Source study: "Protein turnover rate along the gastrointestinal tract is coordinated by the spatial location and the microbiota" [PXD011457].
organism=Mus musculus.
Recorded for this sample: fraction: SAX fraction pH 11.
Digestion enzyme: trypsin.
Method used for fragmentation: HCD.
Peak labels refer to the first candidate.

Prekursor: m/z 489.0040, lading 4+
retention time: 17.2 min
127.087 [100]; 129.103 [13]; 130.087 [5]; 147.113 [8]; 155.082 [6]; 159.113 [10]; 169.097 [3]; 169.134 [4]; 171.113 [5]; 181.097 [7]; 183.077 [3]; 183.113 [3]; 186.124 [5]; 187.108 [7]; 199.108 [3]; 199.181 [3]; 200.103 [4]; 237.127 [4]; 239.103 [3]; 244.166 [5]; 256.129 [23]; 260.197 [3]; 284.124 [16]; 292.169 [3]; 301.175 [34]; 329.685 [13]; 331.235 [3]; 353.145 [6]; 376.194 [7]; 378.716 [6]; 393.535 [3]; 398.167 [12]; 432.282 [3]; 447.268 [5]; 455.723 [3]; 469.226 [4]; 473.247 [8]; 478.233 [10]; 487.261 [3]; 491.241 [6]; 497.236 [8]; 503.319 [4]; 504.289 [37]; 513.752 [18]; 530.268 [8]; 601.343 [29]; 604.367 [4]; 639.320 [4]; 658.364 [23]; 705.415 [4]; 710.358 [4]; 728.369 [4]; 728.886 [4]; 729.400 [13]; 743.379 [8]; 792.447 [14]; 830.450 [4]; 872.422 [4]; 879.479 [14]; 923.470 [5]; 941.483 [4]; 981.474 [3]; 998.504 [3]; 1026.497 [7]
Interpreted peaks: 147.113 = y1 +K, 447.268 = y4 +SRG, 504.289 = y5 +G, 601.343 = y6 +P, 301.175 = y6^2+, 658.364 = y7 +G, 329.685 = y7^2+, 729.400 = y8 +A, 830.450 = y9 +T, 728.886 = y16^2+, 155.082 = b1 +(cam)-P, 284.124 = b2 +E, 398.167 = b3 +N, 497.236 = b4 +V, 478.233 = b9^2+, 1026.497 = b10 +A, 513.752 = b10^2+, 129.103 = y1-H2O, 130.087 = y1-NH3, 186.124 = y2-H2O, 187.108 = y2-NH3, 487.261 = y5-NH3, 292.169 = y6-H2O^2+, 469.226 = b9-H2O^2+, 639.320 = b13-H2O^2+, 127.087 = a1, 256.129 = a2, 998.504 = a10, 169.097 = AP internal, 171.113 = VA internal, 181.097 = PT-H2O internal, 199.108 = PT internal
Sequence: (cam)-PENVASRSGAPTAGPGSRGK
How sure: 85%
Runners-up: other 15%
PTMs: carbamidomethylation on the N-terminus | Chemical formula: C79H133N29O29 | Monoisotopic mass: 1951.9824 Da | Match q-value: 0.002 | Protein's organism: Mus musculus | Residues whose order the peaks leave open: A5-G9, S17-G19